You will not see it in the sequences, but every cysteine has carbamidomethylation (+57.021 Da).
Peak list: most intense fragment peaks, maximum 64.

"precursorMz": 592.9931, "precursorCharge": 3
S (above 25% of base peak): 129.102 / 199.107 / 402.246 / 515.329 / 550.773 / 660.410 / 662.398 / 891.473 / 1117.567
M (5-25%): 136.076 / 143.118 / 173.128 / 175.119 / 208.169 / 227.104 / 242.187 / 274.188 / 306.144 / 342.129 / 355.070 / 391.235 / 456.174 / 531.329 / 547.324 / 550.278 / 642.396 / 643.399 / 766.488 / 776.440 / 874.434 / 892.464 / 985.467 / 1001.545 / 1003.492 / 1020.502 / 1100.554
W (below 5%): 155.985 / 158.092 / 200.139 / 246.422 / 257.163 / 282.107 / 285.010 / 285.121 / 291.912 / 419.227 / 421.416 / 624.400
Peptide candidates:
1) LKTFGIPEDNFIQVR	98%
Modifications: none; Chemical formula: C82H129N21O23; Calculated mass: 1775.9570 Da; Precursor mass error: +0.3 ppm; Explained intensity: 77%; Cleavages seen: 11 of 14; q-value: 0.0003; Protein match: NACHT domain-containing protein (NEMVEDRAFT_v1g94204, A7RUS0); Protein positions: 453-467; Neutral mass: 1775.957 Da
Peak assignments: y(1) = 175.119 | y(2) = 274.188 | y(3) = 402.246 | y(4) = 515.329 | y(5) = 662.398 | y(6) = 776.440 | y(7) = 891.473 | y(8) = 1020.502 | y(9) = 1117.567 | b(2) = 242.187 | b(5) = 547.324 | b(6) = 660.410 | y(1)-NH3 = 158.092 | y(2)-NH3 = 257.163 | y(7)-NH3 = 874.434 | y(8)-NH3 = 1003.492 | y(9)-H2O^2+ = 550.278 | y(9)-NH3^2+ = 550.773 | b(6)-H2O = 642.396 | int PE-CO = 199.107 | int PE = 227.104 | int TFG = 306.144 | int PED = 342.129 | int TFGI = 419.227 | int PEDN = 456.174

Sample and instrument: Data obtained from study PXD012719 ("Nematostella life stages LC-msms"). The sample comes from Nematostella vectensis. Digested with trypsin. Spectra from Q Exactive. Fragment m/z values are singly charged equivalents where a charge could be assigned, and as recorded otherwise.